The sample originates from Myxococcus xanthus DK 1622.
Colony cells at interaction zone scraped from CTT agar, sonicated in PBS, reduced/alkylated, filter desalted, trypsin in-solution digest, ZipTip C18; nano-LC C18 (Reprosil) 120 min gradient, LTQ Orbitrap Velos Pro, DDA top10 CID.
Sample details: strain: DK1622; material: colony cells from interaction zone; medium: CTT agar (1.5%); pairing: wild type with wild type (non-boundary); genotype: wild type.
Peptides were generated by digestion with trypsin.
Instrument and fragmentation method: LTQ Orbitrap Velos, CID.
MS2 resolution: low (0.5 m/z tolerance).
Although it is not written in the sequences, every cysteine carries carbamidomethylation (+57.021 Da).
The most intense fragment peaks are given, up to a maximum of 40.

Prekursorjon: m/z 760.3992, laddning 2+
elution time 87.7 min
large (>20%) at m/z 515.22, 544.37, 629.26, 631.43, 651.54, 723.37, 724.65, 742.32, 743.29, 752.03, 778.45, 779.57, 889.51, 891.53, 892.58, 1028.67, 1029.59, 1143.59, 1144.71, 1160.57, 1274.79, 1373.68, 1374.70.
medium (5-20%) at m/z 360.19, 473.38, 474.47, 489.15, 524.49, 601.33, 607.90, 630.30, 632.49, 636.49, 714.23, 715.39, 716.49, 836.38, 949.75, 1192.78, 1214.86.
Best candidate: AFSADHLFSALGGVK (prob. 0.99)
Molecular formula: C70H106N18O20; Measured neutral mass: 1518.784 Da
Ions assigned: y4 at 360.19; y5 at 473.38; y10(2+) or b10-H2O(2+) at 515.22; b10(2+) at 524.49; y6 at 544.37; a6 at 601.33; y12(2+) at 607.90; b6 at 629.26; b6 M+1 at 630.30; y7 at 631.43; y7 M+1 at 632.49; y13(2+) at 651.54; b7 at 742.32; b7 M+1 at 743.29; y8 at 778.45; y8 M+1 at 779.57; b8 at 889.51; y9 at 891.53; y9 M+1 at 892.58; y10 at 1028.67; y10 M+1 at 1029.59; y11 at 1143.59; b11 at 1160.57; b14 at 1373.68; b14 M+1 at 1374.70